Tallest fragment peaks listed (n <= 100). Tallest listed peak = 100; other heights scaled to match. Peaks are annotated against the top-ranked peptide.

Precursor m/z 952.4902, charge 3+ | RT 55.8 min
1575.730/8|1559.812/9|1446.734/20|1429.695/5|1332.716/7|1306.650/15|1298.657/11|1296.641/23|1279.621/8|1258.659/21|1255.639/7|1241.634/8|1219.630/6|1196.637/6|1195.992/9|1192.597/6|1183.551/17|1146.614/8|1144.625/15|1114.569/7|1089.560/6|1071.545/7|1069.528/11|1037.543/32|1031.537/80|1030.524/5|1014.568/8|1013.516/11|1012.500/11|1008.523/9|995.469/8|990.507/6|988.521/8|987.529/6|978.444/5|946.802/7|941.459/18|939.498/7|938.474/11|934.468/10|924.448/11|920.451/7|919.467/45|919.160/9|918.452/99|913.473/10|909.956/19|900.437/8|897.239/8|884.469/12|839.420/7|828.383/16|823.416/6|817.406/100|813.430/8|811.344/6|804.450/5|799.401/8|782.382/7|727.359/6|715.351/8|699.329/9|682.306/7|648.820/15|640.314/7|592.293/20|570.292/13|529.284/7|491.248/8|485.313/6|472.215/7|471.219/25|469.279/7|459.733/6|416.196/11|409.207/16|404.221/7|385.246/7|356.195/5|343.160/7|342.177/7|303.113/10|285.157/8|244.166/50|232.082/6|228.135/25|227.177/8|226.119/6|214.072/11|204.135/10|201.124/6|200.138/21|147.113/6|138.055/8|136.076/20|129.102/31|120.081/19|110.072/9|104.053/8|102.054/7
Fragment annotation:
- imm(E), 102.05
- imm(M), 104.05
- y1-H2O, 129.10
- y1, 147.11
- a2, 200.14
- y2, 204.14
- internal PQ, 226.12
- internal II, 227.18
- b2, 228.14
- internal GNI, 285.16
- internal GMN, 303.11
- b3, 342.18
- internal NEV, 343.16
- internal IAGN, 356.20
- y4, 404.22
- y8++, 409.21
- internal IGMN, 416.20
- y9++, 459.73
- b4, 471.22
- y5, 491.25
- b5, 570.29
- y6, 592.29
- b6-NH3, 682.31
- b6, 699.33
- y14-NH3++, 715.35
- y8-H2O, 799.40
- b7-NH3, 811.34
- y8, 817.41
- b7, 828.38
- y9-H2O, 900.44
- y18-H2O++, 913.47
- y9, 918.45
- b8-NH3, 924.45
- b8, 941.46
- parent-NH3+++, 946.80
- b9-NH3, 995.47
- b9, 1012.50
- y10-H2O, 1013.52
- y10, 1031.54
- b10, 1069.53
- y11, 1144.63
- b11, 1183.55
- y12-NH3, 1241.63
- y12, 1258.66
- b12-NH3, 1279.62
- b12, 1296.64
- y14-NH3, 1429.70
- y14, 1446.73
- y15, 1559.81
Shortlist:
1) NLNEVEEIAGNIIGMNLITPQTSAEGK	99%
Molecular formula: C121H203N33O44S
Precursor error: +3.7 ppm
Explained intensity: 60%
Bond coverage: 22 of 26
Observed mass: 2854.449 Da

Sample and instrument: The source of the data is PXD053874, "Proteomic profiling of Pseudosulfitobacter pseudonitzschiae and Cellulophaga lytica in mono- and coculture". Species listed for the study: Cellulophaga lytica and Pseudosulfitobacter pseudonitzschiae. The sample: material: cells from agar colonies; medium: RMAR agar (1.2% agar). Digestion was done with trypsin. Which instrument and fragmentation? Orbitrap Exploris 480 and HCD.